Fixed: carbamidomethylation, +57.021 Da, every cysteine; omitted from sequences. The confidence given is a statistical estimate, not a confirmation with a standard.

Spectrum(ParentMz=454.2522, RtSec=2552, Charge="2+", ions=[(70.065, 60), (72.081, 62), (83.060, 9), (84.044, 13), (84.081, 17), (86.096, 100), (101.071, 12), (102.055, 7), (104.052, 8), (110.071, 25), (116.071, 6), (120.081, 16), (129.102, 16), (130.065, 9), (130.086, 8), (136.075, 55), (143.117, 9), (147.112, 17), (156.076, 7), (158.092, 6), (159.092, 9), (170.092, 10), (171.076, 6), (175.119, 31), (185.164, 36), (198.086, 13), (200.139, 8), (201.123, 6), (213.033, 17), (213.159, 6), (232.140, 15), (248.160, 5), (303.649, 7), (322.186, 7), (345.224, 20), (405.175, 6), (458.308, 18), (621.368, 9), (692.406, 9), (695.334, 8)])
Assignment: QSAYLLGR (confident)
Formula: C40H66N12O12 | Precursor error: -2.7 ppm | Cleavages seen: 6 of 7 | Measured neutral mass: 906.490 Da
Labelled peaks: imm(Q-NH3) at 84.044; imm(L/I) at 86.096; a1 at 101.071; imm(Y) at 136.075; y1-NH3 at 158.092; y1 at 175.119; b2-H2O at 198.086; y2 at 232.140; y3 at 345.224; y4 at 458.308; y5 at 621.368; y6 at 692.406

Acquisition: Species in the dataset: Caenorhabditis elegans and Homo sapiens. Protease used: trypsin. Instrument = Q Exactive HF; fragmentation = HCD.